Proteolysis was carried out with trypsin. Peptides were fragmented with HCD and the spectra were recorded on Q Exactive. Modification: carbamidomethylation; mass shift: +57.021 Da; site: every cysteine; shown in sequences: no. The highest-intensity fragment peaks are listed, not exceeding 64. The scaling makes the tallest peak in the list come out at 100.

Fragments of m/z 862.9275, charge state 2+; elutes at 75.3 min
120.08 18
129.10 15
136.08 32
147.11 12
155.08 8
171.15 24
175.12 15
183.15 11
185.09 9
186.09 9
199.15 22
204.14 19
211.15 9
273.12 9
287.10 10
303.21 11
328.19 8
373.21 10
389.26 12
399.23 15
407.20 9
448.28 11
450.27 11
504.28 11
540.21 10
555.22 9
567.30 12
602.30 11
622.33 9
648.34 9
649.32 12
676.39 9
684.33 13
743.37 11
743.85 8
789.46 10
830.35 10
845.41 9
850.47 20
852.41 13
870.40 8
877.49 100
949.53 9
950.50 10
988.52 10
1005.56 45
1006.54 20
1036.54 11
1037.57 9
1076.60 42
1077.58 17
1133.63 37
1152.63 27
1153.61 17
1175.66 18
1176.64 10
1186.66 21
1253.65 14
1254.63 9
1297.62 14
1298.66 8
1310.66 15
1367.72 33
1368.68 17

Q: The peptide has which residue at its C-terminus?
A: R, that is, arginine.

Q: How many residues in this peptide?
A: 17 residues.

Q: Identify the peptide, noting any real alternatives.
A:
1. DGGGAGGTFQPYLDTLR (high)

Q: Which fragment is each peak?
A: 120.08 is imm F | 136.08 is imm Y | 175.12 is y1 | 186.09 is int. GGA | 287.10 is b4 | 389.26 is y3 | 504.28 is y4 | 555.22 is b8-H2O | 830.35 is b10-H2O | 877.49 is y7 | 988.52 is y8-NH3 | 1005.56 is y8 | 1152.63 is y9 | 1253.65 is y10 | 1310.66 is y11 | 1367.72 is y12

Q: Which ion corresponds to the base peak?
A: mz=877.49; ion=y7; description=the last 7 residues (PYLDTLR), charge 1+

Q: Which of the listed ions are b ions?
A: b4.